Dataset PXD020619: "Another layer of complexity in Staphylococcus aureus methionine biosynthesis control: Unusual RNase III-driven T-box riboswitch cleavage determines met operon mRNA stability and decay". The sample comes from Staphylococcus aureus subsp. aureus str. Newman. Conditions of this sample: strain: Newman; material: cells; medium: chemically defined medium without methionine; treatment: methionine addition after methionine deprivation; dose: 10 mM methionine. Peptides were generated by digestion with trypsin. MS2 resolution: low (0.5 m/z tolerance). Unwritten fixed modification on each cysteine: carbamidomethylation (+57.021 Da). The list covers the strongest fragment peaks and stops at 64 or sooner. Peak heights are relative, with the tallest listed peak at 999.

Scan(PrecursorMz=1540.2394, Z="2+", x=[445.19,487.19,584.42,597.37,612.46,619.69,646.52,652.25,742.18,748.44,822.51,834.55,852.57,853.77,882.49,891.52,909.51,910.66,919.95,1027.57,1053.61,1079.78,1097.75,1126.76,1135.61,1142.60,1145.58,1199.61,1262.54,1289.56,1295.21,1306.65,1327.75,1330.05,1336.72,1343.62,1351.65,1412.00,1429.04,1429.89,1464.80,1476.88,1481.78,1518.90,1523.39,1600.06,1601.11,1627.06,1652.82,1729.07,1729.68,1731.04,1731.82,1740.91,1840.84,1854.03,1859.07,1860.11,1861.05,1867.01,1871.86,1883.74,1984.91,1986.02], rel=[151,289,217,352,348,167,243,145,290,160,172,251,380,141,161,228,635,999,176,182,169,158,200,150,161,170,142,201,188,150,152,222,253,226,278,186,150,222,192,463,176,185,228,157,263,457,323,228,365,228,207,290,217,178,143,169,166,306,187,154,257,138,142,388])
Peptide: GKENAFFDPNTEMGLTETAYQFTAGVLK - 90%
Chemical formula: C138H207N33O45S; Theoretical neutral mass: 3078.4645 Da; Precursor error: -0.1 ppm; Bond coverage: 8 of 27; Observed mass: 3078.464 Da
Fragment assignments:
487.19,y5
1097.75,y10
1327.75,y12
1429.04,y13
1859.07,y17
909.51,b8
1481.78,b13
1027.57,b19^2
891.52,b8-H2O
1464.80,b13-NH3